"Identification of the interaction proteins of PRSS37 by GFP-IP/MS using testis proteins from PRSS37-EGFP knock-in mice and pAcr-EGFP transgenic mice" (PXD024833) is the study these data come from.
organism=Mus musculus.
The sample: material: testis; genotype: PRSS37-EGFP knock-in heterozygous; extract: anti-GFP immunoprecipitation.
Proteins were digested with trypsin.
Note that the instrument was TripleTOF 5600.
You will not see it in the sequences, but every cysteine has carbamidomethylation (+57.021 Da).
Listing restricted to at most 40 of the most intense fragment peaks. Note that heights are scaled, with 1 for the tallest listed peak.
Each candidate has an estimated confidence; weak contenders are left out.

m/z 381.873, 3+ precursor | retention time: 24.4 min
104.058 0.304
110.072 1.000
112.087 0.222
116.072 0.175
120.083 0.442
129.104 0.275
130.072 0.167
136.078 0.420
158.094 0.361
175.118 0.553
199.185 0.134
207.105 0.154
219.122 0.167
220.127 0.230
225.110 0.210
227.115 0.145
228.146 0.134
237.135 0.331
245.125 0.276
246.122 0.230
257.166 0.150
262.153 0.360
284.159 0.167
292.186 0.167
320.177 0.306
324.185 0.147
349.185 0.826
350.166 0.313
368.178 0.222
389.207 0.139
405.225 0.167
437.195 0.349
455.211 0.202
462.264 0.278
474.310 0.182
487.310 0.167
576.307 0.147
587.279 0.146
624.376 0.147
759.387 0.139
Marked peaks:
- 110.072: immonium H
- 112.087: immonium R-NH3
- 158.094: y1-NH3
- 175.118: y1
- 237.135: int VH
- 245.125: y2-NH3
- 262.153: y2
- 349.185: y3
- 350.166: b3-H2O
- 368.178: b3
- 389.207: b7-H2O++
- 437.195: b4-H2O
- 455.211: b4
- 462.264: y4
- 576.307: y5
Candidate: MVHSINLSSR [confident, 99%]
Elemental formula: C47H82N16O15S
Calculated mass: 1142.5866 Da
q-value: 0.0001
Order not fixed by the main ion series: M1-H3